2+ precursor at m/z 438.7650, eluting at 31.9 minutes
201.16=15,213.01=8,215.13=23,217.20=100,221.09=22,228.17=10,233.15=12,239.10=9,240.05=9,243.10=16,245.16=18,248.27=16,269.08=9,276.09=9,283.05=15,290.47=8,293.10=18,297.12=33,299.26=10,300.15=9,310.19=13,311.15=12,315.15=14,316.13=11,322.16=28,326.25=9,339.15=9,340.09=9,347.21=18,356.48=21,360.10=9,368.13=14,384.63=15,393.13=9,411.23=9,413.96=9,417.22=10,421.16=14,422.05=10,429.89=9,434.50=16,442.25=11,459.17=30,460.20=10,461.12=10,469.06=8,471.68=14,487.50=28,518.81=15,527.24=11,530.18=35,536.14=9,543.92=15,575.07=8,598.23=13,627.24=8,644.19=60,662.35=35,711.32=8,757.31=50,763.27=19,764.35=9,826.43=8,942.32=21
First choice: LTAMIVTK
Match probability: 99%
Runners-up: none found
Modified residues: none
Monoisotopic mass: 875.5150 Da
Matched intensity: 16%
Protein's organism: Bacillus subtilis
Measured neutral mass: 875.515 Da
Order taken from the database: A3-M4, T7-K8
Peaks accounted for: 530.18: b5, 662.35: y6, 215.13: b2, 763.27: y7, 347.21: y3, 248.27: y2, 417.22: b4, 429.89: precursor-H2O++, 764.35: y7 isotope

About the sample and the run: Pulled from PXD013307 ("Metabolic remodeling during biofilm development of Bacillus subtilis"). Source species: Bacillus subtilis subsp. subtilis NCIB 3610 = ATCC 6051 = DSM 10. Time-resolved study of metabolic remodeling during pellicle biofilm development in Bacillus subtilis, combining metabolomics, transcriptomics and proteomics. Biofilm cells were sampled at time points from 8 to 32 hours of growth; these runs are proteomic analyses of late biofilm time points. Experimental condition: strain: NCIB 3610; material: pellicle biofilm cells; time: 28 h. The protease used was trypsin. Precursor fragmentation: HCD. Fragment m/z values are accurate only to about 0.5.